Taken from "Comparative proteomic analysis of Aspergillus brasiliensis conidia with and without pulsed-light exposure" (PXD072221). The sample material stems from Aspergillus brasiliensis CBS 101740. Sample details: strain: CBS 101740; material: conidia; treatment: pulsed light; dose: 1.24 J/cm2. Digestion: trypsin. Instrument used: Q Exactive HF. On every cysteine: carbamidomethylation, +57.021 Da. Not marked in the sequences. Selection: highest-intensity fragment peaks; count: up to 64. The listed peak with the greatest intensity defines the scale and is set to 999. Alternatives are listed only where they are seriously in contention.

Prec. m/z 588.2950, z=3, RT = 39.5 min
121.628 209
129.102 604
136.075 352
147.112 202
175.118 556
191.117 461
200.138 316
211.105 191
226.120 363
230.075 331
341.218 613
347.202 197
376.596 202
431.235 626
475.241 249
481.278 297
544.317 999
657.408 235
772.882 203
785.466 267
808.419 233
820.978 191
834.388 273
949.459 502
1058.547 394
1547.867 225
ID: FANDEKSADQLINAAR
Posterior probability: 0.99
Modified residues: none; Calculated mass: 1761.8646 Da; Bond coverage: 8 of 15; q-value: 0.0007; Protein: Cytoskeleton assembly control protein Sla2 (ASPBRDRAFT_61705, A0A1L9V320); Neutral mass: 1761.863 Da; Order taken from the database: N3-K6, S7-D9, N13-A15
Annotation:
y1: 175.118
y4: 431.235
y5: 544.317
y6: 657.408
y7: 785.466
y10: 1058.547
y14++: 772.882
y15++: 808.419
a2: 191.117
internal ND: 230.075
internal LIN: 341.218